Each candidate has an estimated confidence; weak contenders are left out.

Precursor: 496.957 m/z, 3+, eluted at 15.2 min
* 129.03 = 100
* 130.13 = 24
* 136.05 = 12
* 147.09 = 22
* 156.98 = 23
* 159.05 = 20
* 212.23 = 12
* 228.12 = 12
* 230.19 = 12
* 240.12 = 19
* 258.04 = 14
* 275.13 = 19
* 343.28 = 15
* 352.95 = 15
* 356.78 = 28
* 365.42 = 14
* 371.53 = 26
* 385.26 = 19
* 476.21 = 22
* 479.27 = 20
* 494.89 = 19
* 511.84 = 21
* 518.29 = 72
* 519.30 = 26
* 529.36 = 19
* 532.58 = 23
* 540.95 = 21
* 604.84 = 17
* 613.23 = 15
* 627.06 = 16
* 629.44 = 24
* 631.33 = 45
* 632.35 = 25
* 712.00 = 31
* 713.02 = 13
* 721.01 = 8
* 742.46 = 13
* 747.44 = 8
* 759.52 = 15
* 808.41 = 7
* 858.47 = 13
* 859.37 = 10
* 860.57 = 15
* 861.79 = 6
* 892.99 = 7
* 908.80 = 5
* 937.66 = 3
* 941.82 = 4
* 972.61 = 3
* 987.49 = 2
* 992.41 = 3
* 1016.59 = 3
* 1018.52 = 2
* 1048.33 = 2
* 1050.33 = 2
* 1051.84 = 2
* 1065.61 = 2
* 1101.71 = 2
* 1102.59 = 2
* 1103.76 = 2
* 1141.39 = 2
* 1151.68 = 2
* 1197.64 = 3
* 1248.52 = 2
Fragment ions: 129.03 [y1-H2O or b2++] | 147.09 [y1] | 240.12 [b2-NH3] | 275.13 [y2] | 356.78 [b6-H2O++] | 385.26 [b3] | 518.29 [y5] | 519.30 [y5 M+1] | 629.44 [b5] | 631.33 [y6] | 742.46 [y7-NH3] | 759.52 [y7] | 858.47 [b7] | 859.37 [b7 M+1] | 860.57 [y8] | 1197.64 [b11-NH3]
Sequences that fit:
- KQQLMTQISGVKK (0.99)
Chemical formula: C64H117N19O19S
Theoretical neutral mass: 1487.8494 Da
Backbone bonds with an ion: 7 of 12
Source protein: Phosphodiesterase (Pde4b, B1AWC9)
Protein positions: 301-313
Taxon: Mus musculus
Neutral mass: 1487.849 Da
Order taken from the database: K1-Q3, L4-M5, S9-V11

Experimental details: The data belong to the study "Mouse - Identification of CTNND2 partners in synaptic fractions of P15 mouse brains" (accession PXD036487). Organism: Mus musculus. Recorded for this sample: strain: Swiss; material: brain synaptic membrane fraction; time: postnatal day 15. Digestion enzyme: trypsin. Note that the data were acquired on Orbitrap Fusion with HCD fragmentation. Fragment tolerance: 0.5 m/z.